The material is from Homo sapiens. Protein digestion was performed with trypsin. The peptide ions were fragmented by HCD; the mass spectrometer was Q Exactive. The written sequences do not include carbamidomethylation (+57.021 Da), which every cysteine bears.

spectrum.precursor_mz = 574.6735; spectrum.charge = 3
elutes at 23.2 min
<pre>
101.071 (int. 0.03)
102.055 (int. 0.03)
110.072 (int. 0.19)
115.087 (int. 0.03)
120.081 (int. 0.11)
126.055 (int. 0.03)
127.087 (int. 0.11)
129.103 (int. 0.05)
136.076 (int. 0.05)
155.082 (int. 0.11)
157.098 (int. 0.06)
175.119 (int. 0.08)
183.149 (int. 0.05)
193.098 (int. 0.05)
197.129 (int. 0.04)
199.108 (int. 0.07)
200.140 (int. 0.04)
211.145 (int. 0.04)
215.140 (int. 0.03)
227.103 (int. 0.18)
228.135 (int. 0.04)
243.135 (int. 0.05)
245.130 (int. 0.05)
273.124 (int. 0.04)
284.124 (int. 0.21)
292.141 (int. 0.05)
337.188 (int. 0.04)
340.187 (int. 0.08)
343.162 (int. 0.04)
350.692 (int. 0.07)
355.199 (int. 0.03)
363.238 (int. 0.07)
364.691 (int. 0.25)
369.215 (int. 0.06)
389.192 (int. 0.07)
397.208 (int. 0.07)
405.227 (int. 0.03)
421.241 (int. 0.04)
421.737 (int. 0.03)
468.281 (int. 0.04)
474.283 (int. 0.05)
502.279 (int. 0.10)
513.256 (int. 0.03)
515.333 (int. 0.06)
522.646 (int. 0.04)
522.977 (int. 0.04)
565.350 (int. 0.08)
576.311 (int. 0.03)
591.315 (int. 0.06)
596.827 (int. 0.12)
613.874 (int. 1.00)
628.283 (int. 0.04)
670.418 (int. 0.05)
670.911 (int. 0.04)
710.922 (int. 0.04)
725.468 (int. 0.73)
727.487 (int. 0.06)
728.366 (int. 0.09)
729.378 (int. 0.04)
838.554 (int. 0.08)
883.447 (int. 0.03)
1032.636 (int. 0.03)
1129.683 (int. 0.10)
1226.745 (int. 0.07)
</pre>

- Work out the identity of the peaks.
  - y1 +R, 175.119
- y4 +QVI, 515.333
- y6 +PI, 725.468
- y6^2+, 363.238
- y7 +I, 838.554
- y9 +GH, 1032.636
- y10 +P, 1129.683
- y10^2+, 565.350
- y11 +P, 1226.745
- y11^2+, 613.874
- y12^2+ +L, 670.418
- y14^3+ +PE, 522.646
- b2 +VG, 157.098
- a2, 129.103
- internal GP-28, 127.087
- internal GP, 155.082
- internal LP-28, 183.149
- internal PE-28, 199.108
- internal QV-28, 200.140
- internal LP, 211.145
- internal EL-28, 215.140
- internal PE, 227.103
- internal QV, 228.135
- internal EL, 243.135
- internal GPE, 284.124
- internal PGH, 292.141
- internal PEL, 340.187
- internal PPGH, 389.192
- internal GPEL, 397.208
- internal PGHI, 405.227
- internal PPGHI, 502.279
- internal PELPPG, 591.315
- immonium Q, 101.071
- immonium E, 102.055
- immonium H, 110.072
- y14^3+ 13C, 522.977

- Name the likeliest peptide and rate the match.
  VGPELPPGHIPIQVIR (99%)